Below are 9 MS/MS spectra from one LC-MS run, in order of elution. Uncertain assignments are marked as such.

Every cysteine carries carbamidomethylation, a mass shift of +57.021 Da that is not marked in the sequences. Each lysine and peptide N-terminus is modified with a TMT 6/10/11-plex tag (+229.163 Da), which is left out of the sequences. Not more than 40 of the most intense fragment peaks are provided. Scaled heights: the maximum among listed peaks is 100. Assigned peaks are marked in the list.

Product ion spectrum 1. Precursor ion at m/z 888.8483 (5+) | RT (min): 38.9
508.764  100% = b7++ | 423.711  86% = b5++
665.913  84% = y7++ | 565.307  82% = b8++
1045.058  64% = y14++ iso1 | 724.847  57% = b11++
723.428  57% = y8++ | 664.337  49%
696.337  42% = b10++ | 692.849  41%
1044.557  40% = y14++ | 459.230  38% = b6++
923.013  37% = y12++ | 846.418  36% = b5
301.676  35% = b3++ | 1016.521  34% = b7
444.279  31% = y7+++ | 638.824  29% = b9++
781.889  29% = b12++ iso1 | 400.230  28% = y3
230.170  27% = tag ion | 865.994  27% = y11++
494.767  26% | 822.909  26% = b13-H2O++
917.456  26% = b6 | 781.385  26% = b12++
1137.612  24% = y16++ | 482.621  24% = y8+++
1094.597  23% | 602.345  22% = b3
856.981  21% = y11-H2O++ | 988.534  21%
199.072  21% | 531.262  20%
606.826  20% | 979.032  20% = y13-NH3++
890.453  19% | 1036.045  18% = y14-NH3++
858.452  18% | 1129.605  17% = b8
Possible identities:
#1 RTDEDAVLM(ox)DGLTESDTASVNENGLDDSEKKPQR at M+1 (fairly high, 85%)
#2 RTDEDAVLM(ox)DGLTESDTASVNEN(deam)GLDDSEKKPQR (very low, 5%)
Deamidation and a 13C precursor both add about 1 Da.
Protein match: RNA-binding protein FXR1 (Fxr1, Q61584) | Species: Mus musculus | Measured neutral mass: 4439.205 Da (M+1 peak)

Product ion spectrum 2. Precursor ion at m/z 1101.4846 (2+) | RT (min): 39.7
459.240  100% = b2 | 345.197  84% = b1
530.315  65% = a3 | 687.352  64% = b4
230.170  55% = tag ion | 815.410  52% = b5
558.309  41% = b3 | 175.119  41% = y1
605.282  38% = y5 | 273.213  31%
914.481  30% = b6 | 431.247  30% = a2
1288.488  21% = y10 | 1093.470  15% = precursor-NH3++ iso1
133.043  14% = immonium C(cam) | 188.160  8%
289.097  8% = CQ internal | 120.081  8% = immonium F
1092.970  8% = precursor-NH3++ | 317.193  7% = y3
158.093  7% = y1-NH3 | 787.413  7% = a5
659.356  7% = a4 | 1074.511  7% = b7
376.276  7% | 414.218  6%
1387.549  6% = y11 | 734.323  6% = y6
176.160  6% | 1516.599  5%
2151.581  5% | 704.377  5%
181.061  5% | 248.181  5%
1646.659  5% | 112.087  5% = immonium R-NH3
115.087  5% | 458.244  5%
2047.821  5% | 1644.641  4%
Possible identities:
#1 N(deam)NVEQVCCSFECQAAR (high, 98%)
Protein match: Collagen alpha-1(VI) chain (Col6a1, Q04857) | Species: Mus musculus | Measured neutral mass: 2200.955 Da

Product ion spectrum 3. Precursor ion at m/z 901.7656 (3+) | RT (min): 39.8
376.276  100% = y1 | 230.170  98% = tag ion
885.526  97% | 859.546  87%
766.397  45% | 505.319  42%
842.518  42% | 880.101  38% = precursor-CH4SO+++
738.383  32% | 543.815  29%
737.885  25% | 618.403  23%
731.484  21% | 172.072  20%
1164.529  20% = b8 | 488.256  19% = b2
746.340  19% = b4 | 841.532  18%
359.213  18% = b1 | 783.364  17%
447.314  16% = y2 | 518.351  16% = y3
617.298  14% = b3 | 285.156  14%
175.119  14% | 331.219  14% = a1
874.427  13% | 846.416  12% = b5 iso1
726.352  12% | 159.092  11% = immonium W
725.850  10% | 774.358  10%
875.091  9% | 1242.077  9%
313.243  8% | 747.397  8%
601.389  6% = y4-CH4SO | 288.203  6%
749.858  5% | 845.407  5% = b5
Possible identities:
#1 EEEEVGFDWSDRNTNM(ox)AAK at M+1 (fairly high, 85%)
#2 EEEEVGFDW(ox)SDRNTNMAAK at M+1 (very low, 10%)
Positional isomers that this scan does not fully resolve.
Protein match: Plectin (Plec, Q9QXS1) | Species: Mus musculus | Measured neutral mass: 2702.275 Da (M+1 peak)

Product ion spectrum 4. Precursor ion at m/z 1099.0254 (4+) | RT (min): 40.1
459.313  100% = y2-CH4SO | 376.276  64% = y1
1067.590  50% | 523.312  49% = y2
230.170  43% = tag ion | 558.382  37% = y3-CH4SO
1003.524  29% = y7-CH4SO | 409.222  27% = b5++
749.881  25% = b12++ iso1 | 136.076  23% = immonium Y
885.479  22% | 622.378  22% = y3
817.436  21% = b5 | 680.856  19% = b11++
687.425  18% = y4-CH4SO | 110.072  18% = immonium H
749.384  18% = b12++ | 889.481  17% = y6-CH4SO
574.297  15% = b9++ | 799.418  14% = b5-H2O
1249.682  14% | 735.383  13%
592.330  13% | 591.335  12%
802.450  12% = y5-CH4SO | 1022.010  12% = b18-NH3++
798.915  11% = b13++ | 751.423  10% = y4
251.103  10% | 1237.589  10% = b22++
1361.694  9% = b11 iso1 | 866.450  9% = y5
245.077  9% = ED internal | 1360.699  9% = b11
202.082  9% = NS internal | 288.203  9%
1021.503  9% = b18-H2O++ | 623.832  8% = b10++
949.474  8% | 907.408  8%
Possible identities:
#1 RQTSDSSVGVNHVSSTTSLGEDYEDDDLVNSDEVM(ox)K at M+3 (fairly high, 90%)
Protein match: Atlastin-2 (Atl2, Q6PA06) | Species: Mus musculus | Measured neutral mass: 4392.072 Da (M+3 peak)

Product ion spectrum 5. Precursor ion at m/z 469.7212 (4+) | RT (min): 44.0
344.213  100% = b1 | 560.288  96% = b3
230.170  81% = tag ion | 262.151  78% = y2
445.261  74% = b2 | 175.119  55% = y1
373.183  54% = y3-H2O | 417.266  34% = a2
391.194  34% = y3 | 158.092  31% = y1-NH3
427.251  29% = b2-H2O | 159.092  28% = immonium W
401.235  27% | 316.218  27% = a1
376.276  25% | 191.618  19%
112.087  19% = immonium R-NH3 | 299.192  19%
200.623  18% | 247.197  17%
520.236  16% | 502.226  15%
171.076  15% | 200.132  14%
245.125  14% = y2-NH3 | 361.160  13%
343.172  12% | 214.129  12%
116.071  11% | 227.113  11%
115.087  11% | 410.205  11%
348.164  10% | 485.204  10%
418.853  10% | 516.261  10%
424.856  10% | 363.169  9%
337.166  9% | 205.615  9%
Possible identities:
#1 NTDTSVVVSWEESR, carrying a calcium ion in place of two protons (+37.947 Da) at an undetermined site (low, 40%)
#2 something else (low, 60%)
Measured neutral mass: 1874.856 Da

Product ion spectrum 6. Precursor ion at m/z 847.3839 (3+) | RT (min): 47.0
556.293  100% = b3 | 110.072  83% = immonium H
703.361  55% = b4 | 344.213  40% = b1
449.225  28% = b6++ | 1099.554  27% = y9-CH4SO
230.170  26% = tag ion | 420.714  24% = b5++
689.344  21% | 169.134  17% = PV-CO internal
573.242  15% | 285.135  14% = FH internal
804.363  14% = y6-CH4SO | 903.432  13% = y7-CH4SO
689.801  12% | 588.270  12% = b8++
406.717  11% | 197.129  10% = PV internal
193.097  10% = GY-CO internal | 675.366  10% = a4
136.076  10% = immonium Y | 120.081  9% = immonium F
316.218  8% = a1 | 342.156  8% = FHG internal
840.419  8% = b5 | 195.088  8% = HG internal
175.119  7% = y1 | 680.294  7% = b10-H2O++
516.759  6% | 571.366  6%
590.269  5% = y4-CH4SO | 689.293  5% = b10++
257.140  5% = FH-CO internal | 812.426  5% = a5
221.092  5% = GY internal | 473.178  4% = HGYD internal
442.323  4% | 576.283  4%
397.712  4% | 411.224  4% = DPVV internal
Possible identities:
#1 NPDFHGYDSDPVVDVW(diox)NM(ox)R (very low, 30%)
#2 something else (medium, 70%)
Measured neutral mass: 2539.130 Da

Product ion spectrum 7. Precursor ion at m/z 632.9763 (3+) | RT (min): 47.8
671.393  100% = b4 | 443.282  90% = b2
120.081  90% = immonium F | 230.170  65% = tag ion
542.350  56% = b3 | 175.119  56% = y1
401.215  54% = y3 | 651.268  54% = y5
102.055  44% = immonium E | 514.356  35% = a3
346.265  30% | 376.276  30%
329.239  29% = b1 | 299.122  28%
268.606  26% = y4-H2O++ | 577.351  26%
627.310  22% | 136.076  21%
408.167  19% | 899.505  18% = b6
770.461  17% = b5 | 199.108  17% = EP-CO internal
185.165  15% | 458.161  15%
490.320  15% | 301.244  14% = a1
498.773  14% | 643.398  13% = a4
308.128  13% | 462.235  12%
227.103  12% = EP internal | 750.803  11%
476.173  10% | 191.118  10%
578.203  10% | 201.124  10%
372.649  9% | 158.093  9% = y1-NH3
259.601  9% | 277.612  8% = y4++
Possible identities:
#1 VNVEVEFAEPEPER + an aluminium ion in place of three protons (+23.958 Da) (site open) (fairly high, 90%)
Protein match: Titin (Ttn, A2ASS6) | Species: Mus musculus | Measured neutral mass: 1895.907 Da

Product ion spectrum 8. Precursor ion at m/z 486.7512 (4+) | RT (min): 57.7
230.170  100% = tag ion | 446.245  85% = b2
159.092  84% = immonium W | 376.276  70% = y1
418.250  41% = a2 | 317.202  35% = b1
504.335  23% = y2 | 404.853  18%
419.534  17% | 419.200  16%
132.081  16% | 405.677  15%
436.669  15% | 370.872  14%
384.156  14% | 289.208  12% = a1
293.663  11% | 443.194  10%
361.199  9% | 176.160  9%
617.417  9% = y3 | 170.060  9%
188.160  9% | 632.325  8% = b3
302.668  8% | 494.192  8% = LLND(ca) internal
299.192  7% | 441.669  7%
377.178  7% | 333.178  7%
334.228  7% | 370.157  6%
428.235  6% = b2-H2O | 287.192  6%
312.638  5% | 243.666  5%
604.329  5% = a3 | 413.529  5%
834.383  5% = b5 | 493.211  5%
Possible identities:
#1 SEWSDLLNDLQK with a calcium ion in place of two protons (+37.947 Da); the site is not settled (fairly high, 90%)
Protein match: ATP-dependent 6-phosphofructokinase, muscle type (Pfkm, P47857) | Species: Mus musculus | Measured neutral mass: 1942.976 Da

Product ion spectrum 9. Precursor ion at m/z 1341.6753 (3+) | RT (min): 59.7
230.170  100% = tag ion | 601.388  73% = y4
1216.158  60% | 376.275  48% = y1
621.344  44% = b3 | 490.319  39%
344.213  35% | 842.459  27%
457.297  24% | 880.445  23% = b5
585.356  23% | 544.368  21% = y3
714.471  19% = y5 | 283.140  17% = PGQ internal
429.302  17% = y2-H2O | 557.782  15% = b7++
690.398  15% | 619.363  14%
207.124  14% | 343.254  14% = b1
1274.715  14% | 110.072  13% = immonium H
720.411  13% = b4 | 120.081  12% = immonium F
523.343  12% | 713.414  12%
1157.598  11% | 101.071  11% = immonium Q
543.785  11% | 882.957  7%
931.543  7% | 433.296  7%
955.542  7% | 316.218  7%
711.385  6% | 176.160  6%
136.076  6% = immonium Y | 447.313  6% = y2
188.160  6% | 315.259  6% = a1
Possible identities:
#1 LYDVCPHVSDSGLFFDDSYGFYPGQVLIGPAK at M+1 (fairly high, 90%)
Protein match: (E3-independent) E2 ubiquitin-conjugating enzyme UBE2O (Ube2o, Q6ZPJ3) | Species: Mus musculus | Measured neutral mass: 4022.004 Da (M+1 peak)

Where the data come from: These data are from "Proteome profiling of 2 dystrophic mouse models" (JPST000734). Sample source (organism): Mus musculus. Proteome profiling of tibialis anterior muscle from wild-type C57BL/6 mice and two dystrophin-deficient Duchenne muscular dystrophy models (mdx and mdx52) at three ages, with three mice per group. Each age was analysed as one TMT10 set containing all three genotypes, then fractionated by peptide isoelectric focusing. Sample details: strain: C57BL/6 background; material: tibialis anterior muscle; health: mixed: healthy and Duchenne muscular dystrophy models; time: 80 weeks of age; multiplexed genotypes: wild type, mdx, mdx52 (3 mice each); fraction: IEF fraction 20. Enzyme used for proteolysis: trypsin. How were the spectra acquired? On Q Exactive, using HCD.